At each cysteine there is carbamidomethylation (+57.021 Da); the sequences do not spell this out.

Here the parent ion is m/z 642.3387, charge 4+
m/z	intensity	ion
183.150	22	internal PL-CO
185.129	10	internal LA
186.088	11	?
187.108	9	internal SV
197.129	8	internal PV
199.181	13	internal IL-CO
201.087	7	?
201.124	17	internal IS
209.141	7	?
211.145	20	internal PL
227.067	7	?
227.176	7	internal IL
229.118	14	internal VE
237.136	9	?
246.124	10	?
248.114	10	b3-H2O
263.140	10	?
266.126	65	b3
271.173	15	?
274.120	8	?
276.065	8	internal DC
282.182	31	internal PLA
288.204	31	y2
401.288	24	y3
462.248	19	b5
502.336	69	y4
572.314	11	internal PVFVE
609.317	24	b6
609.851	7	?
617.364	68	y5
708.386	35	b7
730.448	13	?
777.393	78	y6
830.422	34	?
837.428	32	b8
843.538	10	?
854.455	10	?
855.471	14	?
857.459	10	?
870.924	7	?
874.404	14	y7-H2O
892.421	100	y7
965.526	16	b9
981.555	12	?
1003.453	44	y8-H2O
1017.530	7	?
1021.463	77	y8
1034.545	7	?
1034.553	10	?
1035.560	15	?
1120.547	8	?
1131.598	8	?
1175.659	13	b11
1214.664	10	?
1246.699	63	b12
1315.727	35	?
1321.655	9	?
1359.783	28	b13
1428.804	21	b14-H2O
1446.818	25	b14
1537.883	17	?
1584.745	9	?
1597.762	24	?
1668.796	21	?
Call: AGHPVFVEKPLAISVEDCDTILR
Probability correct: 0.99
Monoisotopic mass: 2565.3261 Da
Mass error: -0.2 ppm
Explained intensity: 73%
Backbone bonds with an ion: 17 of 22
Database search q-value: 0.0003
Protein's organism: Streptomyces rimosus
Observed mass: 2565.326 Da

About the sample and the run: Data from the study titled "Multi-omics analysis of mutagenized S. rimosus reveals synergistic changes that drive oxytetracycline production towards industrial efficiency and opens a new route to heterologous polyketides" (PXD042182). Sample from Streptomyces rimosus subsp. rimosus. Sample conditions: material: cells. The enzyme used for digestion was trypsin. Instrument: Q Exactive HF. Where isotope peaks gave a fragment's charge, it was converted to its singly charged m/z.